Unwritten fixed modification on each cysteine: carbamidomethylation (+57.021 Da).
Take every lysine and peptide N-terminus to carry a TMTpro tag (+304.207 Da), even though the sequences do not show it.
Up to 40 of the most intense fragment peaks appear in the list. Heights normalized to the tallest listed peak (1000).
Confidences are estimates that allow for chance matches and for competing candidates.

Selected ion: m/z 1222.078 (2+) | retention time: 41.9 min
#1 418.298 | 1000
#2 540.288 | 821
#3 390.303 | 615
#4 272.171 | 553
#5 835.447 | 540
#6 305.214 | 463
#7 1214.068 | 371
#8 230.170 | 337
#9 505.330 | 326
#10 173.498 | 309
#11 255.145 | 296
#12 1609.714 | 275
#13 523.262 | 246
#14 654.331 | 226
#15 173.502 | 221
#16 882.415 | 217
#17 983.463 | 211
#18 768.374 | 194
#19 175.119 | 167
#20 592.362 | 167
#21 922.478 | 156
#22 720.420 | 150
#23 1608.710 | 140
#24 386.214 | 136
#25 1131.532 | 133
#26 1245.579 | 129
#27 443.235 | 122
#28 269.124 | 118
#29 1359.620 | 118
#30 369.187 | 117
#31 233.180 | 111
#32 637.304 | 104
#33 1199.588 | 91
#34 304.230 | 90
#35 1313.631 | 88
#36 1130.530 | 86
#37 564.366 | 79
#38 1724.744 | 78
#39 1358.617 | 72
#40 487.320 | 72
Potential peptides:
  LSSQDSYNNFTNNNPGNPR - very strong, 99%
Calculated mass: 2442.1485 Da
Share of listed intensity explained: 79%
Cleavages seen: 18 of 18
Precursor neutral mass: 2442.141 Da
Peak labels: y1 = 175.119; y2-NH3 = 255.145; NPG internal = 269.124; y2 = 272.171; cleaved tag = 305.214; y3-NH3 = 369.187; y3 = 386.214; a1 = 390.303; b1 = 418.298; y4 = 443.235; b2-H2O = 487.320; b2 = 505.330; y5-NH3 = 523.262; y5 = 540.288; a3 = 564.366; b3 = 592.362; y6-NH3 = 637.304; y6 = 654.331; b4 = 720.420; y7 = 768.374; b5 = 835.447; y8 = 882.415; b6 = 922.478; y9 = 983.463; y10 = 1130.530; b8 = 1199.588; b9 = 1313.631; y12 = 1358.617; y12 isotope = 1359.620; y14 = 1608.710

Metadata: Sample organism: Rattus norvegicus. The sample: material: whole brain. The proteins underwent trypsin digestion. The measurements used Orbitrap Fusion as the mass spectrometer and HCD for fragmentation.